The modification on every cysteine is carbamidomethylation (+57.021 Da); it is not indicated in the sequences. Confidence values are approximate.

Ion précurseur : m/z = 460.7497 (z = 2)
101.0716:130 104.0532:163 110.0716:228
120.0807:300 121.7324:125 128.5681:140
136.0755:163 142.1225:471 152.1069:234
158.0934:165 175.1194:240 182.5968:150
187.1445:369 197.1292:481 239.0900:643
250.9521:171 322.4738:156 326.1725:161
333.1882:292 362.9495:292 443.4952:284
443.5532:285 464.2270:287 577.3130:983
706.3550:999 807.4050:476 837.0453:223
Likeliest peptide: LTELMASR [firm]
Chemical formula: C38H69N11O13S; Calculated monoisotopic mass: 919.4797 Da; Mass error: +5.6 ppm; Matched intensity: 54%; Bond coverage: 6 of 7; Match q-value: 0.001; Protein match: Anaerobic ribonucleoside-triphosphate reductase (HMPREF9195_01533, A0AA87NR67)
Peak annotations:
175.12,y1
333.19,y3
464.23,y4
577.31,y5
706.36,y6
807.41,y7
158.09,y1-17
197.13,b2-18
326.17,b3-18
187.14,a2
104.05,immonium M

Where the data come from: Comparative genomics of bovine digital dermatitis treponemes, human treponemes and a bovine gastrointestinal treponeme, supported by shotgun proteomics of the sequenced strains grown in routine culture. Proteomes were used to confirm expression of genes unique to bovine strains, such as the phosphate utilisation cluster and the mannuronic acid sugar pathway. Recorded for this sample: material: cell pellet. Proteins were digested with trypsin. Data were collected on Q Exactive.